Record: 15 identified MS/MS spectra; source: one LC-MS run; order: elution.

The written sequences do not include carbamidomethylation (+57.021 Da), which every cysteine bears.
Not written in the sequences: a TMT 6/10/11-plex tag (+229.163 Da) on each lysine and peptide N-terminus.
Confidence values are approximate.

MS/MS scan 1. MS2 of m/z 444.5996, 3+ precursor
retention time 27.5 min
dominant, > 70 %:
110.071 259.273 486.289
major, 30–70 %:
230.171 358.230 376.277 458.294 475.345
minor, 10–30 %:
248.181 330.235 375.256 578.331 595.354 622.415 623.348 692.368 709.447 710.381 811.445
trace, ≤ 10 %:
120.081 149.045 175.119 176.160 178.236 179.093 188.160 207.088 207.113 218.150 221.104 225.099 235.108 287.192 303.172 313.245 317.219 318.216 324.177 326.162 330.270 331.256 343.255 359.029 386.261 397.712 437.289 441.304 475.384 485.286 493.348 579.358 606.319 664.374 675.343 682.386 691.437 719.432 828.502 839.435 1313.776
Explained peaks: imm H 110.071 | imm F 120.081 | HS-H2O internal 207.088 | SF-CO internal 207.113 | HS internal 225.099 | whole tag 230.171 | SF internal 235.108 | b1+ 287.192 | b4-H2O++ 303.172 | a2+ 330.235 | b2+ 358.230 | y1+ 376.277 | a3+ 458.294 | y2+ 475.345 | b3+ 486.289 | a4+ 595.354 | b4-NH3+ 606.319 | y3+ 622.415 | b4+ 623.348 | a5+ 682.386 | y4-H2O+ 691.437 | b5-H2O+ 692.368 | y4+ 709.447 | b5+ 710.381 | y5-H2O+ 828.502 | b6-H2O+ 839.435
Top candidate: GAQHSFVK, 0.99
Calculated mass: 1330.7763 Da
Intensity explained: 70%
Protein match: Uncharacterized oxidoreductase YmfI (ymfI, O31767)

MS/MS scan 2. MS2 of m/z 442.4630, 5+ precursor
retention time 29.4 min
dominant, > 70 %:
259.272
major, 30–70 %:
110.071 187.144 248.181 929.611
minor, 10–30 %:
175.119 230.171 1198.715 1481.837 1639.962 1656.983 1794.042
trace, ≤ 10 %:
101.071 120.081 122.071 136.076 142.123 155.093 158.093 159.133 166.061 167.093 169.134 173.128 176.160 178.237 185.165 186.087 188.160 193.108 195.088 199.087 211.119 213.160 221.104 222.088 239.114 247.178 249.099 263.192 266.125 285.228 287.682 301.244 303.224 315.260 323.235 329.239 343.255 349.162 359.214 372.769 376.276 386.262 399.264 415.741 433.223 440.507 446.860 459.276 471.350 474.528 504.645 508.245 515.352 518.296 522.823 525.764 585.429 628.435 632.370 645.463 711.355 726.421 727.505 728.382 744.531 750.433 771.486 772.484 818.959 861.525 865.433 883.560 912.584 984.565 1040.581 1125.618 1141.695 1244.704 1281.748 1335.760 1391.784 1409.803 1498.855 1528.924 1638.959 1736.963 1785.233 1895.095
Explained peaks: imm Q 101.071 | imm H 110.071 | y1-NH3+ 158.093 | y1+ 175.119 | whole tag 230.171 | a1+ 303.224 | y3++ 323.235 | y4++ 372.769 | y2-NH3+ 515.352 | y7++ 522.823 | y3-NH3+ 628.435 | y3+ 645.463 | y4-NH3+ 727.505 | y4+ 744.531 | y6-NH3+ 912.584 | y6+ 929.611 | y8+ 1141.695 | y9+ 1198.715 | y10-H2O+ 1281.748 | y11-H2O+ 1409.803
Top candidate: TLVTHQTGPDGQVIKR, 0.90
Calculated mass: 2207.2792 Da
Intensity explained: 28%
Protein match: Succinate--CoA ligase [ADP-forming] subunit beta (sucC, P80886)

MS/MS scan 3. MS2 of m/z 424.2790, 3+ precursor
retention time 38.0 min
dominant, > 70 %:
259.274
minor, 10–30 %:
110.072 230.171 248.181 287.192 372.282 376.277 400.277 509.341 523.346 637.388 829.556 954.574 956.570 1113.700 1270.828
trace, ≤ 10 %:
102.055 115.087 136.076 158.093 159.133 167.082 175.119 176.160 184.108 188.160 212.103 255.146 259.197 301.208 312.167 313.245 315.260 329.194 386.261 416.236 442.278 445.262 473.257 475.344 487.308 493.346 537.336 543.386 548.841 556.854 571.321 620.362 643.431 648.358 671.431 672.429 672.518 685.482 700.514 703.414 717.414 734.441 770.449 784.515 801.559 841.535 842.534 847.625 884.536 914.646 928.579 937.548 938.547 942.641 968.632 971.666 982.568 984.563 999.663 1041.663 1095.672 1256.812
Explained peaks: imm E 102.055 | y1-NH3+ 158.093 | y1+ 175.119 | whole tag 230.171 | y2-NH3+ 255.146 | y3-NH3+ 312.167 | a1+ 315.260 | y3+ 329.194 | y4+ 442.278 | y5+ 571.321 | a2+ 672.518 | b2+ 700.514 | a3+ 801.559 | b3+ 829.556 | a4+ 914.646 | y6+ 928.579 | b4+ 942.641 | a5+ 971.666 | b5+ 999.663 | parent+ 1270.828
Top candidate: IKELGPR, 0.90
Calculated mass: 1269.8175 Da
Intensity explained: 22%
Protein match: RNA polymerase sigma-B factor (sigB, P06574)

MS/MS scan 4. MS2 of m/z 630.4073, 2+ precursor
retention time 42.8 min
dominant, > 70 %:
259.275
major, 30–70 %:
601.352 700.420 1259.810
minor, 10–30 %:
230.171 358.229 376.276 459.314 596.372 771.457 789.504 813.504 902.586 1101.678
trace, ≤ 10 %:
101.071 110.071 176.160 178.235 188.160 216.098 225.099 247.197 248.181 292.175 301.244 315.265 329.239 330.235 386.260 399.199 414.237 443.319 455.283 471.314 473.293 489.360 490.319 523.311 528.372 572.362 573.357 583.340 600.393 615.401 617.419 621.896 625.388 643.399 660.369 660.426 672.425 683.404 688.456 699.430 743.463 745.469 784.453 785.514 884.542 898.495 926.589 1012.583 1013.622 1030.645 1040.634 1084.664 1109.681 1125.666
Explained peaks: imm Q 101.071 | whole tag 230.171 | a1+ 330.235 | b1+ 358.229 | y1+ 376.276 | ITAQ internal 414.237 | a2+ 443.319 | b2+ 471.314 | y2+ 489.360 | b3+ 572.362 | y3-NH3+ 600.393 | a4+ 615.401 | y3+ 617.419 | parent-NH3++ 621.896 | b4-H2O+ 625.388 | b4+ 643.399 | y4+ 688.456 | a5+ 743.463 | b5+ 771.457 | y5+ 789.504 | b6+ 884.542 | y6+ 902.586 | parent+ 1259.810
Top candidate: QITAQIK, 0.99
Calculated mass: 1258.8015 Da
Intensity explained: 39%
Protein match: Surfactin synthase subunit 2 (srfAB, Q04747)
Probably mixed in: VGSQVIINTSHM[Oxidation]K/3 at m/z 630.03, with b2+ 386.260 | b3+ 473.293 | y2+ 523.311 | b4+ 601.352 | y3+ 660.369 | b5+ 700.420 | b6+ 813.504 | b7+ 926.589 | b8+ 1040.634

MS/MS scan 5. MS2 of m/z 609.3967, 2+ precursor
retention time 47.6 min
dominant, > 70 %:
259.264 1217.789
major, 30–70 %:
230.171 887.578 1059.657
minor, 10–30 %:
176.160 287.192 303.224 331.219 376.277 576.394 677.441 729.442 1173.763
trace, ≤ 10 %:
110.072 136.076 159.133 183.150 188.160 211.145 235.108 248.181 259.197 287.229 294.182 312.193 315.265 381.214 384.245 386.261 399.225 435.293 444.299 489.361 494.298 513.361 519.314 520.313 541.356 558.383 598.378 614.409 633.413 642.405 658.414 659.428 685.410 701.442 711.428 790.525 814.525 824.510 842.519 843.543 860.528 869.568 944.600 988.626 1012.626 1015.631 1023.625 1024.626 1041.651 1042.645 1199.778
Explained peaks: whole tag 230.171 | PIT-H2O internal 294.182 | a1+ 303.224 | PIT internal 312.193 | b1+ 331.219 | y1+ 376.277 | PITS internal 399.225 | y2+ 489.361 | a3+ 513.361 | b3+ 541.356 | y3-H2O+ 558.383 | y3+ 576.394 | a4+ 614.409 | b4+ 642.405 | y4-H2O+ 659.428 | y4+ 677.441 | a5+ 701.442 | b5-H2O+ 711.428 | b5+ 729.442 | y5+ 790.525 | a6+ 814.525 | b6-H2O+ 824.510 | b6+ 842.519 | y6-H2O+ 869.568 | y6+ 887.578 | parent+ 1217.789
Top candidate: TPITSIK, 0.99
Calculated mass: 1216.7797 Da
Intensity explained: 59%
Protein match: Alkaline phosphatase synthesis sensor protein PhoR (phoR, P23545)

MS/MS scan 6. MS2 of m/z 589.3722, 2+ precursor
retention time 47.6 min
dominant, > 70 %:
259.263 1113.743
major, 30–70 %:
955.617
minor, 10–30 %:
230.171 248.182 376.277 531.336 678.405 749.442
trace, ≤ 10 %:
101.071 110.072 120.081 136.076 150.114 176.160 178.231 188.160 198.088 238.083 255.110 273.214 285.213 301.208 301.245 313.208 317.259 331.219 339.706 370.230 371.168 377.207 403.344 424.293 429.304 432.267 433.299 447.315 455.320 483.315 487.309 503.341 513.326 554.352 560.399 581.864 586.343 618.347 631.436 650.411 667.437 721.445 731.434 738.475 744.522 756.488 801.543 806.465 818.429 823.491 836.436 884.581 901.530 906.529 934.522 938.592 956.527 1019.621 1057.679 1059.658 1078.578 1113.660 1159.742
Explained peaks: whole tag 230.171 | b2-CH4SO+ 370.230 | y1+ 376.277 | b1+ 377.207 | y2-H2O+ 429.304 | y2+ 447.315 | b3-CH4SO+ 483.315 | b4-CH4SO+ 554.352 | y3+ 560.399 | b4+ 618.347 | y4+ 631.436 | b5-CH4SO+ 667.437 | b5+ 731.434 | b6-CH4SO+ 738.475 | y5+ 744.522 | y6+ 801.543
Top candidate: M[Oxidation]GIALAK, 0.90
Calculated mass: 1176.7306 Da
Intensity explained: 17%
Protein match: Elongation factor G (fusA, P80868)

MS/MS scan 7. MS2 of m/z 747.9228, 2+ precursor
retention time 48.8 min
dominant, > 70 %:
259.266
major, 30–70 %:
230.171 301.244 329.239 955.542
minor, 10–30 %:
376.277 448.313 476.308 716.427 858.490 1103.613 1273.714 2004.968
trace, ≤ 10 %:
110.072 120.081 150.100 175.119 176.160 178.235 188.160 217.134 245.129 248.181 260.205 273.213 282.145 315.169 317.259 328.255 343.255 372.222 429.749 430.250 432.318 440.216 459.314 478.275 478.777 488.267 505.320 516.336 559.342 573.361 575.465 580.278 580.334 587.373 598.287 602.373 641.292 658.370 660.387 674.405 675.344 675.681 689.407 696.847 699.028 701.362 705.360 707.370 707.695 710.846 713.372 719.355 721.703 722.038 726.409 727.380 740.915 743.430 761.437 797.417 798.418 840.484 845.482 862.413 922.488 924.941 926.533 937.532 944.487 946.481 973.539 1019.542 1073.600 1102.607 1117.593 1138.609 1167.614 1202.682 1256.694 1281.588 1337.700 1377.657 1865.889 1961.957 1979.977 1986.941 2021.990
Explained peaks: imm F 120.081 | whole tag 230.171 | PPS internal 282.145 | a1+ 301.244 | b1+ 329.239 | y1+ 376.277 | PPSSA internal 440.216 | a2+ 448.313 | y2-CH4SO+ 459.314 | b2+ 476.308 | y3-CH4SO+ 516.336 | b3+ 573.361 | y3+ 580.334 | y4-CH4SO+ 587.373 | y5-CH4SO+ 674.405 | y6-CH4SO+ 761.437 | y7-CH4SO+ 858.490 | y7+ 922.488 | y8-CH4SO+ 955.542 | y8+ 1019.542 | y9-CH4SO+ 1102.607
Top candidate: VFPPSSAGM[Oxidation]K, 0.98
Calculated mass: 1493.8318 Da
Intensity explained: 46%
Protein match: Probable cytosol aminopeptidase (pepA, O32106)

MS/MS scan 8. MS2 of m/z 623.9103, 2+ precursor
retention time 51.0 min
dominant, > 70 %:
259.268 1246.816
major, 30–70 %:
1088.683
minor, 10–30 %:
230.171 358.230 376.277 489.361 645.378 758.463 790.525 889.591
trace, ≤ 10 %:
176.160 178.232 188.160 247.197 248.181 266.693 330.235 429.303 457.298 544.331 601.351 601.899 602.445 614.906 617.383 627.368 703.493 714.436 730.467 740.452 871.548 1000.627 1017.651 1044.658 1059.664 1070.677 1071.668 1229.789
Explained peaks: whole tag 230.171 | a1+ 330.235 | b1+ 358.230 | y1+ 376.277 | a2+ 429.303 | b2+ 457.298 | y2+ 489.361 | b3+ 544.331 | y3+ 602.445 | parent-H2O++ 614.906 | a4+ 617.383 | b4-H2O+ 627.368 | b4+ 645.378 | y4+ 703.493 | a5+ 730.467 | b5-H2O+ 740.452 | b5+ 758.463 | y5+ 790.525 | b6+ 871.548 | y6+ 889.591 | parent+ 1246.816
Top candidate: QVSTILK, 0.99
Calculated mass: 1245.8062 Da
Intensity explained: 65%
Protein match: Uncharacterized protein YvdQ (yvdQ, O06998)

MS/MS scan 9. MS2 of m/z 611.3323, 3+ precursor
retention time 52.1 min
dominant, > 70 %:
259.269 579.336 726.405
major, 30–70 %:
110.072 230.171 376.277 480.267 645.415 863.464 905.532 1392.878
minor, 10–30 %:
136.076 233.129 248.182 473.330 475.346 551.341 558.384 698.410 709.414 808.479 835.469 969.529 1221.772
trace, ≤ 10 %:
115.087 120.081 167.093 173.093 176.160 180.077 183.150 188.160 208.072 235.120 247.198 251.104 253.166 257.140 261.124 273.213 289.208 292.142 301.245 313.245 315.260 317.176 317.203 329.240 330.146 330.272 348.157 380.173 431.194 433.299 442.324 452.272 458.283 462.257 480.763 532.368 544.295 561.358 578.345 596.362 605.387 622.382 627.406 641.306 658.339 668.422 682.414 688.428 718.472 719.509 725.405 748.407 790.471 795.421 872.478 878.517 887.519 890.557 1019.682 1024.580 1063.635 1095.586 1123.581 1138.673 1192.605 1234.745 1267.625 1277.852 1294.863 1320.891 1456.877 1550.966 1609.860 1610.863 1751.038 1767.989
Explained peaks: imm H 110.072 | imm F 120.081 | imm Y 136.076 | whole tag 230.171 | PY-CO internal 233.129 | HP internal 235.120 | YS internal 251.104 | PY internal 261.124 | a1+ 289.208 | b1+ 317.203 | PYS-H2O internal 330.146 | PYS internal 348.157 | y1+ 376.277 | a2+ 452.272 | b2-H2O+ 462.257 | y2+ 475.346 | b2+ 480.267 | b6++ 480.763 | a3+ 551.341 | y3-CH4SO+ 558.384 | b3+ 579.336 | y3+ 622.382 | y4-CH4SO+ 645.415 | a4+ 698.410 | y4+ 709.414 | b4+ 726.405 | y5-CH4SO+ 808.479 | a5+ 835.469 | b5+ 863.464 | y5+ 872.478 | y6-CH4SO+ 905.532 | y6+ 969.529 | a7+ 1095.586 | b7+ 1123.581 | b8-H2O+ 1192.605
Top candidate: SYVFHPYSM[Oxidation]VK, 0.99
Calculated mass: 1830.9744 Da
Intensity explained: 64%
Protein match: Peptide chain release factor 2 (prfB, P28367)

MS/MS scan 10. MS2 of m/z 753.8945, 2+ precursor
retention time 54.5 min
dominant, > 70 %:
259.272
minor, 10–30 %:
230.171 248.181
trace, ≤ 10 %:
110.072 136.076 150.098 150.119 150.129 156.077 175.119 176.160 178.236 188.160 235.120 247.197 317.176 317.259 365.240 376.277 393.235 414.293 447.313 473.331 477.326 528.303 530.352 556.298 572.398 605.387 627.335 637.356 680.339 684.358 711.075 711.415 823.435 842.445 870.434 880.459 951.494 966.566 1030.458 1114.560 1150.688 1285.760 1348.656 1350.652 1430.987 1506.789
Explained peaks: imm Y 136.076 | whole tag 230.171 | a1+ 365.240 | y1+ 376.277 | b1+ 393.235 | y2+ 477.326 | a2+ 528.303 | b2+ 556.298 | b3+ 627.335 | y3+ 637.356 | b4+ 684.358 | y4+ 823.435 | a5+ 842.445 | b5+ 870.434 | y5+ 880.459 | y6+ 951.494 | y7+ 1114.560 | parent+ 1506.789
Top candidate: YYAGWCTK, 0.99
Calculated mass: 1505.7743 Da
Intensity explained: 32%
Protein match: Putative aldehyde dehydrogenase DhaS (dhaS, O34660)

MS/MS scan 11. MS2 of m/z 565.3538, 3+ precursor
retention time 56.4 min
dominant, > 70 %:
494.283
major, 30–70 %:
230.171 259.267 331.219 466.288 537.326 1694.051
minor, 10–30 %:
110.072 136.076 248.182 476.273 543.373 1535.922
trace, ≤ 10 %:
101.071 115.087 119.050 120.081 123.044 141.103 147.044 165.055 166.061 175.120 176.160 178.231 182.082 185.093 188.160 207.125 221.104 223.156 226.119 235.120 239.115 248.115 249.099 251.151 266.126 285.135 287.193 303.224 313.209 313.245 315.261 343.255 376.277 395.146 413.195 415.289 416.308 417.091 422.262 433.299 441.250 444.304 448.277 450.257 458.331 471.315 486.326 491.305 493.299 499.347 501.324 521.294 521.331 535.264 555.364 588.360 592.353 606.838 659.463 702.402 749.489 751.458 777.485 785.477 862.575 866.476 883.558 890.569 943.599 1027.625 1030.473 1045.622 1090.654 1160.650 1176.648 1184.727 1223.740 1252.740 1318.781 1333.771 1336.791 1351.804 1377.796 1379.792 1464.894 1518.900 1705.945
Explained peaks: imm Q 101.071 | imm F 120.081 | whole tag 230.171 | a1+ 315.261 | b1+ 343.255 | y1+ 376.277 | b2+ 471.315 | y2+ 491.305 | b5-NH3++ 537.326 | y4+ 751.458 | b4+ 943.599 | y6+ 1223.740 | b7+ 1318.781 | y7+ 1351.804 | parent+ 1694.051
Top candidate: IQKDFIDK, 0.90
Calculated mass: 1693.0383 Da
Intensity explained: 22%
Protein match: Disulfide bond formation protein D (bdbD, O32218)

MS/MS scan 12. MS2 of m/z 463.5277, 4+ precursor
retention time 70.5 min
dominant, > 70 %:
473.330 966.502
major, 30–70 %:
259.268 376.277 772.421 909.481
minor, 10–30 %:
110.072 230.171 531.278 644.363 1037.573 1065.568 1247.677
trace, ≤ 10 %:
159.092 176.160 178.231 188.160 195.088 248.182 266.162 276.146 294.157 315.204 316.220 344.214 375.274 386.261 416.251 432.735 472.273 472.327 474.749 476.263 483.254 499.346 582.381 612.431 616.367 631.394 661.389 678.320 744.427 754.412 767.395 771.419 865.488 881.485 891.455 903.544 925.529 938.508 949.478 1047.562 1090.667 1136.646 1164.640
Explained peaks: imm H 110.072 | imm W 159.092 | HG internal 195.088 | whole tag 230.171 | HGV internal 294.157 | y1+ 376.277 | b1+ 416.251 | y2+ 473.330 | b6-H2O++ 474.749 | b2+ 531.278 | a3+ 616.367 | b3+ 644.363 | a4+ 744.427 | b4-H2O+ 754.412 | b4+ 772.421 | a5+ 881.485 | b5+ 909.481 | a6+ 938.508 | b6-NH3+ 949.478 | b6+ 966.502 | a7+ 1037.573 | b7-H2O+ 1047.562 | b7+ 1065.568 | a8+ 1136.646 | b8+ 1164.640 | b9-H2O+ 1247.677
Top candidate: WDLQHGVVTIPK, 0.99
Calculated mass: 1850.0820 Da
Intensity explained: 83%
Protein match: Glyoxal reductase (yvgN, O32210)

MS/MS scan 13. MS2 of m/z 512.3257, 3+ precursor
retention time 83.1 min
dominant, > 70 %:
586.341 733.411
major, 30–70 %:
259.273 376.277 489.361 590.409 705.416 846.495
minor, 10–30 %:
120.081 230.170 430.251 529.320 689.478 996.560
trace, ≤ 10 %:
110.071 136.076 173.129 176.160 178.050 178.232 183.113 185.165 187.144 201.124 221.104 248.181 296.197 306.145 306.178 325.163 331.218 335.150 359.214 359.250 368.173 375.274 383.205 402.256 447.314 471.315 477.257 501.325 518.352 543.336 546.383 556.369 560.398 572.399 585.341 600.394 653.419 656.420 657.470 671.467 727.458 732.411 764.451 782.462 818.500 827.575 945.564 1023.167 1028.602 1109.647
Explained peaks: imm F 120.081 | VT-CO internal 173.129 | VT-H2O internal 183.113 | VT internal 201.124 | whole tag 230.170 | a1+ 331.218 | b1+ 359.214 | y1-NH3+ 359.250 | y1+ 376.277 | a2+ 402.256 | b2+ 430.251 | y2+ 489.361 | a3+ 501.325 | b3+ 529.320 | y3-H2O+ 572.399 | b4+ 586.341 | y3+ 590.409 | y4-H2O+ 671.467 | y4+ 689.478 | a5+ 705.416 | b5+ 733.411 | a6+ 818.500 | b6+ 846.495 | b7+ 945.564 | b8-H2O+ 1028.602
Top candidate: EAVGFLVTIK, 0.99
Calculated mass: 1533.9536 Da
Intensity explained: 77%
Protein match: Dihydrolipoyllysine-residue succinyltransferase component of 2-oxoglutarate dehydrogenase complex (odhB, P16263)

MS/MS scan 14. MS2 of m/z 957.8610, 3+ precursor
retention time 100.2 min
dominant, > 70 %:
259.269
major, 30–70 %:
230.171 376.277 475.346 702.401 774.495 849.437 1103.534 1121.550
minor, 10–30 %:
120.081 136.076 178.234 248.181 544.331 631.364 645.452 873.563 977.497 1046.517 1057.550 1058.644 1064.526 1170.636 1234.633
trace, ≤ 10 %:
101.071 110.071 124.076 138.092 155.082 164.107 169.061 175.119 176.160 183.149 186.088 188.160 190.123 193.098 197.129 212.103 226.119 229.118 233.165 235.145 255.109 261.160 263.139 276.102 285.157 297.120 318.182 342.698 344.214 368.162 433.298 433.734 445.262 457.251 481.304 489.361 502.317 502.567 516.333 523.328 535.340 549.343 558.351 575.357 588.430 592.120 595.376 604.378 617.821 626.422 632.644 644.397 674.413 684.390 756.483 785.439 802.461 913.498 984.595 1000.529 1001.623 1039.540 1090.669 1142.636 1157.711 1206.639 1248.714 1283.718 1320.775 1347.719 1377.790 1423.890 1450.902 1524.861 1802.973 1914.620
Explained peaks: imm Q 101.071 | imm F 120.081 | imm Y 136.076 | GQ internal 186.088 | VE internal 229.118 | whole tag 230.171 | LF-CO internal 233.165 | YV-CO internal 235.145 | LF internal 261.160 | YV internal 263.139 | M[Oxidation]Q internal 276.102 | VGQ internal 285.157 | LFG internal 318.182 | b1+ 344.214 | FGY internal 368.162 | y1+ 376.277 | b2+ 445.262 | y2+ 475.346 | a3+ 516.333 | b3+ 544.331 | y3+ 588.430 | b4+ 631.364 | y4+ 645.452 | b5-H2O+ 684.390 | b5+ 702.401 | y5-H2O+ 756.483 | y5+ 774.495 | b6-CH4SO+ 785.439 | b6+ 849.437 | y6+ 873.563 | b7-CH4SO+ 913.498 | b7+ 977.497 | y7-NH3+ 984.595 | b8-CH4SO+ 1000.529 | y7+ 1001.623 | b8-H2O+ 1046.517 | b9-CH4SO+ 1057.550 | y8+ 1058.644 | b8+ 1064.526 | b9-H2O+ 1103.534 | b9+ 1121.550 | y9+ 1157.711 | b10-CH4SO+ 1170.636 | a10+ 1206.639 | b10+ 1234.633 | b11-CH4SO+ 1283.718 | y10+ 1320.775 | b11+ 1347.719 | y11+ 1377.790 | y12+ 1524.861
Top candidate: NTVSAM[Oxidation]QSGILFGYVGQVEGIVK, 0.99
Calculated mass: 2870.5618 Da
Intensity explained: 69%
Protein match: Type III pantothenate kinase (coaX, P37564)

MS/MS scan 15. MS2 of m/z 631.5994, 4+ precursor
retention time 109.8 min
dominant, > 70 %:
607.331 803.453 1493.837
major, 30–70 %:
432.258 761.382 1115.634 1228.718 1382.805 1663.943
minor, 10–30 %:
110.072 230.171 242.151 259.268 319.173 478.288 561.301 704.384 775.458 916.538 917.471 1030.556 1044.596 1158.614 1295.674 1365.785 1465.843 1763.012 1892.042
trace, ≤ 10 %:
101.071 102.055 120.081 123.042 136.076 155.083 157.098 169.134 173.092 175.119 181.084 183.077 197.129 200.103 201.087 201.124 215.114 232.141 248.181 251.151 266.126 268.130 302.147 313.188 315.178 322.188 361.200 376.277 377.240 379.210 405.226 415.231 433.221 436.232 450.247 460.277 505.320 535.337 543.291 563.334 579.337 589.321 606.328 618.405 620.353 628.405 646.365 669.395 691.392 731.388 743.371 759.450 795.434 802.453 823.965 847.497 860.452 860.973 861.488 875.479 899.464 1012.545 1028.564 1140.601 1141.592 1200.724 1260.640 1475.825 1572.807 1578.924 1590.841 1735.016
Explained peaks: imm Q 101.071 | imm E 102.055 | imm H 110.072 | imm F 120.081 | GV internal 157.098 | PV-CO internal 169.134 | EA-CO internal 173.092 | y1+ 175.119 | EA-H2O internal 183.077 | PV internal 197.129 | QA internal 200.103 | EA internal 201.087 | LS internal 201.124 | y2-NH3+ 215.114 | whole tag 230.171 | y2+ 232.141 | IQ internal 242.151 | LH internal 251.151 | HQ internal 266.126 | y3-NH3+ 302.147 | IQA internal 313.188 | y3+ 319.173 | ALH internal 322.188 | b1+ 377.240 | LHQ internal 379.210 | y4-NH3+ 415.231 | y4+ 432.258 | HQLG internal 436.232 | QALH internal 450.247 | b2-H2O+ 460.277 | b2+ 478.288 | y5-H2O+ 543.291 | y5+ 561.301 | a3+ 579.337 | b3-H2O+ 589.321 | b3+ 607.331 | b4+ 704.384 | y7-H2O+ 743.371 | y7+ 761.382 | a5+ 775.458 | b5+ 803.453 | b13-NH3++ 823.965 | y8+ 860.452 | y16++ 860.973 | y9-H2O+ 899.464 | b6+ 916.538 | y9+ 917.471 | y10-H2O+ 1012.545 | y10+ 1030.556 | b7+ 1044.596 | b8+ 1115.634 | y11-H2O+ 1140.601 | y11-NH3+ 1141.592 | y11+ 1158.614 | a9+ 1200.724 | b9+ 1228.718 | y12+ 1295.674 | b10+ 1365.785 | a11+ 1465.843 | b11-H2O+ 1475.825 | b11+ 1493.837 | y15-NH3+ 1590.841 | b13+ 1663.943 | a14+ 1735.016 | b14+ 1763.012 | b15+ 1892.042
Top candidate: FTEPVIQALHQLGVEAELSGR, 0.99
Calculated mass: 2522.3696 Da
Intensity explained: 85%
Protein match: Lipoate-protein ligase LplJ (lplJ, O07608)

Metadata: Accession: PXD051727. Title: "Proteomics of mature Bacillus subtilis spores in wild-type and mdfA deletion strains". The sample was prepared from Bacillus subtilis PY79. Sample conditions: strain: PY79; material: mature spores; extract: high pH reversed-phase peptide fraction; fraction: 6. The digestion used trypsin. Spectra were acquired on Orbitrap Fusion.